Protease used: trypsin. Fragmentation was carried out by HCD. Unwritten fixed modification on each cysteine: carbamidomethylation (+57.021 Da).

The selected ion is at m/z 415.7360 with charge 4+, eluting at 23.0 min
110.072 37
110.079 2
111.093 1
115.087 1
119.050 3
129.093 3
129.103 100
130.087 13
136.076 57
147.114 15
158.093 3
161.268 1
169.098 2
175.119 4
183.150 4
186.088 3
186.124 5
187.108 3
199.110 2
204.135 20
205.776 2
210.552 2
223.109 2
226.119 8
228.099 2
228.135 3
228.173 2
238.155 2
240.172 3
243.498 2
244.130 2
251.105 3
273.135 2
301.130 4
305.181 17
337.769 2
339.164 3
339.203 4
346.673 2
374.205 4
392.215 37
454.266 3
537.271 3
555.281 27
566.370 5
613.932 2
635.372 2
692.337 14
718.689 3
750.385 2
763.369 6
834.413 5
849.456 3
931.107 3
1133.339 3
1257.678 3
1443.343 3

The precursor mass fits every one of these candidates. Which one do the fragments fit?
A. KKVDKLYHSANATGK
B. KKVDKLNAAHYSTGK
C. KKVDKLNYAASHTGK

Selected: B, KKVDKLNAAHYSTGK. The matched b and y ions number 4 for A, 10 for B and 5 for C.

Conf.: 99%
Fragment ions: 147.114 = y1 | 204.135 = y2 | 305.181 = y3 | 392.215 = y4 | 555.281 = y5 | 692.337 = y6 | 346.673 = y6++ | 763.369 = y7 | 834.413 = y8 | 129.103 = b2++ | 130.087 = y1-NH3 | 186.124 = y2-H2O | 187.108 = y2-NH3 | 374.205 = y4-H2O | 537.271 = y5-H2O | 240.172 = b2-NH3 | 454.266 = b4-NH3 | 158.093 = internal-NA-CO | 186.088 = internal-NA | 223.109 = internal-YS-CO | 228.135 = internal-LN | 228.173 = internal-KV | 244.130 = internal-DK | 251.105 = internal-YS | 273.135 = internal-HY-CO | 301.130 = internal-HY | 110.072 = immonium H | 136.076 = immonium Y